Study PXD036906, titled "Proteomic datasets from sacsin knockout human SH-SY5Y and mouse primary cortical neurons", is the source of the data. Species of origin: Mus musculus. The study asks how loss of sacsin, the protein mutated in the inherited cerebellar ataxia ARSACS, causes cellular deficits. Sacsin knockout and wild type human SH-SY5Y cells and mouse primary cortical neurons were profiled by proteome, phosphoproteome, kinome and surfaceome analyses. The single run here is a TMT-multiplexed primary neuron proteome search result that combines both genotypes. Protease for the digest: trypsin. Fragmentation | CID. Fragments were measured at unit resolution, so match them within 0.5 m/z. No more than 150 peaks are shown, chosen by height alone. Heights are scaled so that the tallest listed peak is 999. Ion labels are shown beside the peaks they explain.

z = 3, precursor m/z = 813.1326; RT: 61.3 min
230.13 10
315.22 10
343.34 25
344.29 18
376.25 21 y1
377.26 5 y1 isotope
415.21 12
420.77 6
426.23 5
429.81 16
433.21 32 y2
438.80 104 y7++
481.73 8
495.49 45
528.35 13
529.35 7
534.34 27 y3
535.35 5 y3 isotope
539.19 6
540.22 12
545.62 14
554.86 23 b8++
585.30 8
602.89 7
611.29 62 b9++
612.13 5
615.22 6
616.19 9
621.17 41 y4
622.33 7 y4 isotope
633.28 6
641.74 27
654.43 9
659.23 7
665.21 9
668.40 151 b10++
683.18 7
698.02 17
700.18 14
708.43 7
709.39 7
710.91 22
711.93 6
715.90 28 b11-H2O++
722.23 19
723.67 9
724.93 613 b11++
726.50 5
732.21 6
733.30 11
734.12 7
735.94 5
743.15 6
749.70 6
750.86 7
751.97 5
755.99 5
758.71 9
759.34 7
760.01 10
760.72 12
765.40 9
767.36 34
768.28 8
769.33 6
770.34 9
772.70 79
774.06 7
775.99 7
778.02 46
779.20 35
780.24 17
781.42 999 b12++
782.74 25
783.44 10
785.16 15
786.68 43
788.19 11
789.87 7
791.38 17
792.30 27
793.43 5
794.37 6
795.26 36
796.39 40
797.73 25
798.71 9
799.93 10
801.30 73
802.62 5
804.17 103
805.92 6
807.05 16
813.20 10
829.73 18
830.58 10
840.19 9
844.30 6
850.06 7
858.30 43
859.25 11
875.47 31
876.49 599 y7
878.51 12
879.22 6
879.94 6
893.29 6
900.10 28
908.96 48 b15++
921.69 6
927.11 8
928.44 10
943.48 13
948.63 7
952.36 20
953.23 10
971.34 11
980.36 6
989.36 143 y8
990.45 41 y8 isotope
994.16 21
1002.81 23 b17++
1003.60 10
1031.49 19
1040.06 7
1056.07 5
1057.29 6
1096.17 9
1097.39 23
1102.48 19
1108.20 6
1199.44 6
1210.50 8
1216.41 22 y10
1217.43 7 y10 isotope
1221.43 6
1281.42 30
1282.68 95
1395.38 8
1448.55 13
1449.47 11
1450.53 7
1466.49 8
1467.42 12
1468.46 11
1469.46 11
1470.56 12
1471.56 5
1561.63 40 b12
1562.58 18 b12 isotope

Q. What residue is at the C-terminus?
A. The residue is lysine (K).

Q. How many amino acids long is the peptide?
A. Number of residues: 19.

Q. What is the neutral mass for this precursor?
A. Neutral mass: 2436.376 Da; formula: (m/z − 1.00728) × 3.

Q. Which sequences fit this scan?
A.
#1 [TMT6plex]-EHAAQLTQLNILPGTSTGK[TMT6plex] (confidence 0.99)

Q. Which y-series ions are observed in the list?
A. y1, y2, y3, y4, y7, y8 and y10.

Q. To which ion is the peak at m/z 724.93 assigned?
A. m/z: 724.93 | Ion: b11++ | Description: the first 11 residues (EHAAQLTQLNI), charge 2+